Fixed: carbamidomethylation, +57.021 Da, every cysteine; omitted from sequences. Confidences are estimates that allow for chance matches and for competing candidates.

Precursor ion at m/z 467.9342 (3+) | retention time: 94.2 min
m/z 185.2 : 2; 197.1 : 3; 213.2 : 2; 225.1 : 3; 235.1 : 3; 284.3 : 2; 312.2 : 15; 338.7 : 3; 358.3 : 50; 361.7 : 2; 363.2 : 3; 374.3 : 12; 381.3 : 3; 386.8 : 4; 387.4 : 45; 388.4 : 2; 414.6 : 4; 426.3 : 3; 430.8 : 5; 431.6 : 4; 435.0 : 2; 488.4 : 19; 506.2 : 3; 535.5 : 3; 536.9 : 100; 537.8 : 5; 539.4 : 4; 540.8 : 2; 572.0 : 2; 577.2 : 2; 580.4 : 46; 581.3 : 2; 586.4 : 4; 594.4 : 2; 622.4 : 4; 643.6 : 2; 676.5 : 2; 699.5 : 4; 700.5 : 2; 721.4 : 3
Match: ELSPDIAHLASLK[Label:13C(6)15N(2)] (secure)
Modified residues: a heavy SILAC label on K13 | Chemical formula: C56[13C]6H104N14[15N]2O20 | Calculated mass: 1400.7755 Da | Error: +3.8 ppm | Bonds covered: 8 of 12 | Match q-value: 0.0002 | Protein: Leucine-rich repeat-containing protein 47 (LRRC47, Q8N1G4) | Position in protein: 193-205 | Species: Homo sapiens | Precursor neutral mass: 1400.781 Da | Residues the ladder does not order: E1-L2, A10-K13
Fragment annotation: {"b2-H2O": 225.1, "b3-H2O": 312.2, "y10 3+": 358.3, "y7 2+": 374.3, "y11 3+": 387.4, "y4": 426.3, "y8 2+": 430.8, "y9 2+": 488.4, "y10 2+": 536.9, "y5": 539.4, "y11 2+": 580.4, "y6": 676.5}

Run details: The sample under study is from Homo sapiens. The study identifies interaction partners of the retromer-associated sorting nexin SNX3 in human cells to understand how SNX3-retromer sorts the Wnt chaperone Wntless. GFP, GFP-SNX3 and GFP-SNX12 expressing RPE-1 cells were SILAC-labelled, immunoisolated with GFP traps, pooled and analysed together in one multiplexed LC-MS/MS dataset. Experimental condition: strain: RPE-1; material: cell lysate; extract: GFP nanotrap immunoprecipitation; silac channels: GFP (light), GFP-SNX3 (medium), GFP-SNX12 (heavy). The peptides come from proteins digested with trypsin. For these measurements the instrument was LTQ Orbitrap Velos and fragmentation was done by CID. Fragments were measured at unit resolution, so match them within 0.5 m/z.